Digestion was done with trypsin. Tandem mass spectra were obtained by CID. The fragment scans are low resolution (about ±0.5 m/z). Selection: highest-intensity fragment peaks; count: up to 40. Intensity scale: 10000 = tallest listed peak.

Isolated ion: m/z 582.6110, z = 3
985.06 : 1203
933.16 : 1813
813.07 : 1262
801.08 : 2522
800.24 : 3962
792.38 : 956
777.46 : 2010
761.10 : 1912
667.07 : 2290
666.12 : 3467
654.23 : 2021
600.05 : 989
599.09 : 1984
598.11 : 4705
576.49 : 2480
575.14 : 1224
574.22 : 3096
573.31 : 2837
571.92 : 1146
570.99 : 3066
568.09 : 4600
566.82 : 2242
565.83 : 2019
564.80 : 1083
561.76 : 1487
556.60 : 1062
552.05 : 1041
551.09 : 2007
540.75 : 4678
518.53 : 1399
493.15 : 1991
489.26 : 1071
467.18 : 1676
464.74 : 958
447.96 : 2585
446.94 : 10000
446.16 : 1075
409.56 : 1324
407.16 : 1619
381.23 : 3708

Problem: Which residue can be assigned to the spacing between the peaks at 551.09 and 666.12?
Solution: The spacing of 115.03 matches aspartate (D), whose residue mass is 115.03.

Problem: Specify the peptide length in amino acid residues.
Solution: It contains 15 residues.

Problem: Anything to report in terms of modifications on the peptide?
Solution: No, there is none to report.

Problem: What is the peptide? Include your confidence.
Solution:
  HAIEFYGDFDGSFLK: very high

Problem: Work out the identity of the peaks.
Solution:
598.11,b5 or b10^2
540.75,b9^2
800.24,b14^2
381.23,b6^2
666.12,y6
576.49,prec-H2O^3
551.09,y5
493.15,y9^2
761.10,b6
933.16,b8
467.18,b8^2
407.16,y3 or y7^2
409.56,b7^2
464.74,y8^2

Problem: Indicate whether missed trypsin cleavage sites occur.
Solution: Zero missed sites.

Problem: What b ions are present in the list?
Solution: b6, b7, b8, b9 and b14.

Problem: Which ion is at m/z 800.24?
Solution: Ion b14^2 is the peak at m/z 800.24: the first 14 residues (HAIEFYGDFDGSFL), charge 2+.